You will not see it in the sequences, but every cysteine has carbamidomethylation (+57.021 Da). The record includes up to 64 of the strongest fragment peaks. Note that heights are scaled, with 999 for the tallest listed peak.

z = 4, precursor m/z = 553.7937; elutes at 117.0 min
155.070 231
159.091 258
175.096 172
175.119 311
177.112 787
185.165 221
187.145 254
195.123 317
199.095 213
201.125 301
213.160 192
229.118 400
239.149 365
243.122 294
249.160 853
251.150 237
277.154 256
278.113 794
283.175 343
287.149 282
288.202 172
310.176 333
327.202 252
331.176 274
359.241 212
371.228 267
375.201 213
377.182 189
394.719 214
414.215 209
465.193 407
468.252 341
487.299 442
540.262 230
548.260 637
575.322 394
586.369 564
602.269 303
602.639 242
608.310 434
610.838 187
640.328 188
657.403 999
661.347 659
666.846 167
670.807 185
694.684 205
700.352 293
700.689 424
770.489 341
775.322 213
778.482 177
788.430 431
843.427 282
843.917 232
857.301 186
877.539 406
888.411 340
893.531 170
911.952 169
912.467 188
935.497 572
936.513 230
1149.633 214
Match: IYIHSYNTATIFHELVYK [0.99]
Mods: none | Mass error: +4.2 ppm | Intensity explained: 27% | Protein: Serine/threonine-protein kinase TBK1 (TBK1, Q9UHD2) | Location: 324-341 | Organism: Homo sapiens | Measured neutral mass: 2211.146 Da | Residues the ladder does not order: S5-T8, T10-I11, H13-V16, Y17-K18
Ion assignments: 310.18 y2, 788.43 y6, 394.72 y6^2, 935.50 y7, 468.25 y7^2, 1149.63 y9, 575.32 y9^2, 610.84 y10^2, 843.43 y14^2, 911.95 y15^2, 608.31 y15^3, 700.35 y17^3, 277.15 b2, 249.16 a2, 414.22 int. YIH, 700.69 y17^3 M+1

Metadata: Species: Homo sapiens. Recorded for this sample: material: glioblastoma cell line cells. Fragmentation was carried out by HCD.